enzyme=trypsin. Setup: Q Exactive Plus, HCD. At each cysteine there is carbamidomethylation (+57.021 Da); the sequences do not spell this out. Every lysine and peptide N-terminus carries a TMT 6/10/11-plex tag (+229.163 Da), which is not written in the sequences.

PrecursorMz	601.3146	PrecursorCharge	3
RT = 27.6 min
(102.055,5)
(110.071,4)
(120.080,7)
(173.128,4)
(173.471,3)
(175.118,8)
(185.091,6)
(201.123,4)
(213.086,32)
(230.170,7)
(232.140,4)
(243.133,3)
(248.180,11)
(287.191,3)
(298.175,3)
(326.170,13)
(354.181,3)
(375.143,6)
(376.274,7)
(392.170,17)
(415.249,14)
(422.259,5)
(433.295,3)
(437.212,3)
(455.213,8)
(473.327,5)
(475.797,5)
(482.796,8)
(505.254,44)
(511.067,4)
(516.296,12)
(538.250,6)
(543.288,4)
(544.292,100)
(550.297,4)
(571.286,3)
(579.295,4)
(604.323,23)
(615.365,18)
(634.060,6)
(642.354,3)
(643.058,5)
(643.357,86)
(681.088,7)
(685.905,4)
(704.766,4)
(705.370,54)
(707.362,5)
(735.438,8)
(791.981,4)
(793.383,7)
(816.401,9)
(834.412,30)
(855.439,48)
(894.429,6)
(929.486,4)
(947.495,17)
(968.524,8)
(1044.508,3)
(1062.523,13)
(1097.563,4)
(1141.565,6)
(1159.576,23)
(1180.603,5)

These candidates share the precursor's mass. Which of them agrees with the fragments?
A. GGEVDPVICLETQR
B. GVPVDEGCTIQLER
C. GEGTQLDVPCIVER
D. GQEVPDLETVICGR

D

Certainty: near certain
Peak assignments: 102.055: imm. E, 173.128: int. TV-CO, 175.118: y1, 185.091: int. PD-CO, 201.123: int. TV, 213.086: int. PD, 230.170: tag ion, 232.140: y2, 243.133: int. LE, 287.191: b1, 326.170: int. EVP, 375.143: y3-NH3, 392.170: y3, 415.249: b2, 455.213: int. PDLE, 505.254: y4, 516.296: a3, 544.292: b3, 571.286: y10-H2O(2+), 604.323: y5, 615.365: a4, 643.357: b4, 705.370: y6, 816.401: y7-H2O, 834.412: y7, 855.439: b6, 929.486: y8-H2O, 947.495: y8, 968.524: b7, 1044.508: y9-H2O, 1062.523: y9, 1097.563: b8, 1141.565: y10-H2O, 1159.576: y10, 1180.603: b9-H2O